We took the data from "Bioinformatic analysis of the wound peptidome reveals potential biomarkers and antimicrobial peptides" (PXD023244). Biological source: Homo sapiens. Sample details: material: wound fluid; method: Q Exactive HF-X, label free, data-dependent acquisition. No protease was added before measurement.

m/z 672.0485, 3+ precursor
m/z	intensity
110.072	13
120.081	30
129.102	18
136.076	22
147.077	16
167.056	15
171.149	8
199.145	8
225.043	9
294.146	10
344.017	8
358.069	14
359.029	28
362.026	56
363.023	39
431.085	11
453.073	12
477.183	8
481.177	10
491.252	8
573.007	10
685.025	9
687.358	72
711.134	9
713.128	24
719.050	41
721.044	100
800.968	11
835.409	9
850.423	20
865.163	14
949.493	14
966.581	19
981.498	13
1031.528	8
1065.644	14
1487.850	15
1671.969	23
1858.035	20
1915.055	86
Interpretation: VGGEALGRLLVVYPWTQR (99%)
Modifications: none
Theoretical neutral mass: 2013.1160 Da
Error: +3.8 ppm
Explained intensity: 39%
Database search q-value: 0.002
Residues whose order the peaks leave open: G3-E4, G7-L10, P14-R18
Explained peaks: 129.102 (a2) | 136.076 (Imm-Y) | 687.358 (y5) | 800.968 (y13 2+) | 850.423 (y6) | 949.493 (y7) | 966.581 (b10) | 1031.528 (y8-NH3) | 1065.644 (b11) | 1487.850 (y12) | 1671.969 (y14) | 1858.035 (y16) | 1915.055 (y17)